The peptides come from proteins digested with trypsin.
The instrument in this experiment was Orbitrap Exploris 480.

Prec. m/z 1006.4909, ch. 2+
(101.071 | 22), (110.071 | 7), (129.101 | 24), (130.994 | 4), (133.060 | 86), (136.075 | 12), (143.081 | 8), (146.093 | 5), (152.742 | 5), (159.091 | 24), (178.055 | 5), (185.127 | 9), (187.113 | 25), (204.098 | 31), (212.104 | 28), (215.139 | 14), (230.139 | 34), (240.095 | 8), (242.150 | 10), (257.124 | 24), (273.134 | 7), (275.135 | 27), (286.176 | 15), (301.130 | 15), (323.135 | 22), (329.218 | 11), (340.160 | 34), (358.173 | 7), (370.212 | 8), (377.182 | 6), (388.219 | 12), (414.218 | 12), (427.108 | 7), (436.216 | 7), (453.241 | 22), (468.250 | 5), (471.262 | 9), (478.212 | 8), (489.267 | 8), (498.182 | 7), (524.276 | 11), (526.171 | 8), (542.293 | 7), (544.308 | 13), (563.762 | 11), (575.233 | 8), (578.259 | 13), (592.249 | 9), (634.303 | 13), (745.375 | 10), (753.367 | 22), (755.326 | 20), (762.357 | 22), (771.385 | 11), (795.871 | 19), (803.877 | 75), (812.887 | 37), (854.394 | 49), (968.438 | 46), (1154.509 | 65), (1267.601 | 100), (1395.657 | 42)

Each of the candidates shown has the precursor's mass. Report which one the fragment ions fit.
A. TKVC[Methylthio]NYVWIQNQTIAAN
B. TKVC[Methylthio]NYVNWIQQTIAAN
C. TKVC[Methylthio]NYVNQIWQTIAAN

The answer is B, TKVC[Methylthio]NYVNWIQQTIAAN.

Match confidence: 0.99
Annotation:
  1267.601 b(10)
  133.060 y(1)
  803.877 b(13)-18^2+
  1154.509 b(9)
  854.394 b(7)
  968.438 b(8)
  1395.657 b(11)
  812.887 b(13)^2+
  340.160 QQT-18 internal
  204.098 y(2)
  275.135 y(3)
  257.124 y(3)-18
  159.091 imm. W
  101.071 imm. Q
  753.367 b(12)-18^2+
  762.357 b(12)^2+
  755.326 b(6)
  301.130 NW internal
  286.176 TIA internal
  215.139 TI internal
  634.303 b(10)^2+
  136.075 imm. Y
  388.219 y(4)
  329.218 b(3)
  745.375 y(7)
  242.150 IQ internal
  592.249 b(5)
  185.127 IA internal
  471.262 y(5)-18
  143.081 AA internal
  489.267 y(5)
  478.212 b(4)
  575.233 b(5)-17
  427.108 C[Methylthio]NY internal
  273.134 NW-28 internal
  358.173 QQT internal
  377.182 NYV internal